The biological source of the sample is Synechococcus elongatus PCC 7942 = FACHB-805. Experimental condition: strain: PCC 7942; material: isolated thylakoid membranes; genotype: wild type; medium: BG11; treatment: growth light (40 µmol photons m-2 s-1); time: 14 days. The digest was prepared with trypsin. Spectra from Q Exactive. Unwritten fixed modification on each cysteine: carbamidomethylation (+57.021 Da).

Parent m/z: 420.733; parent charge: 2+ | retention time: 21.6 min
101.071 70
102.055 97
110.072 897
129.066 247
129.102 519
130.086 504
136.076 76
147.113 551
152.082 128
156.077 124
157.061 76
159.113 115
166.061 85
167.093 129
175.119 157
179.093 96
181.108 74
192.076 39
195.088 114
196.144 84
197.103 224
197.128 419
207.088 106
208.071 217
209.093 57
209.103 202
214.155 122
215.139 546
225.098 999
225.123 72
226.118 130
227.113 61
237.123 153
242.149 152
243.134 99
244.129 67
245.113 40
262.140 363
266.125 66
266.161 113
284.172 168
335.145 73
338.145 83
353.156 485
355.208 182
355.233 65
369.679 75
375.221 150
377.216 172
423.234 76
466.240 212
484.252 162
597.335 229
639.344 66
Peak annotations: y1 +K = 147.113, y2 +D = 262.140, y3 +L = 375.221, y6^2 +HQI = 377.216, b2 +SH = 225.098, b3 +Q = 353.156, b4 +I = 466.240, y1-H2O = 129.102, y1-NH3 = 130.086, y2-H2O = 244.129, y2-NH3 = 245.113, b2-H2O = 207.088, b3-H2O = 335.145, a2 = 197.103, int QI-CO = 214.155, int QI = 242.149, int HQ = 266.125, int QIL = 355.233, imm. Q = 101.071, imm. H = 110.072
What it could be:
1. SHQILDK (0.99)
PTMs: none
Elemental formula: C36H61N11O12
Backbone bonds with an ion: 6 of 6
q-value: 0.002
Protein: ATP synthase subunit b' (atpF2, Q31RF4)
Location: 147-153
Taxon: Synechococcus elongatus
Measured neutral mass: 839.451 Da
Cleavage: one end was not made by the enzyme